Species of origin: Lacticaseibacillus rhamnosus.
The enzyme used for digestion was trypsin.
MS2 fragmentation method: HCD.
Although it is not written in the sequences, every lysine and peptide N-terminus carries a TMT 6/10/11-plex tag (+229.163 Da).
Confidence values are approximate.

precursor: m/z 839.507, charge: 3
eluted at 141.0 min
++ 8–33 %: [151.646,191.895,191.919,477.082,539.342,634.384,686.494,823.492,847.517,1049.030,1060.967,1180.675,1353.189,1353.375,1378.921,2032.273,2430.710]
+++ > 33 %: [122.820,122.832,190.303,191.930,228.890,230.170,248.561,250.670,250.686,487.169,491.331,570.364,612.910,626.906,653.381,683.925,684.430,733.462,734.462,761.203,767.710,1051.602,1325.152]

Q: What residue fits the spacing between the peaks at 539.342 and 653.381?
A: A gap of 114.039 fits asparagine (N), residue mass 114.043.

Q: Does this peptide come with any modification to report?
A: No, none.

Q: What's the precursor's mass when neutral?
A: Neutral mass: 2515.499 Da; formula: (m/z − 1.00728) × 3.

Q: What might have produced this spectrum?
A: KVVPAEGINVLDAVNYK
Assignment confidence: 0.99

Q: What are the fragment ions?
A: 230.170 = cleaved tag, 539.342 = y2, 570.364 = b7++, 626.906 = b8++, 653.381 = y3, 683.925 = b9++, 684.430 = b9++ isotope, 686.494 = b2, 733.462 = b10++, 823.492 = y5, 847.517 = b12++, 1051.602 = y7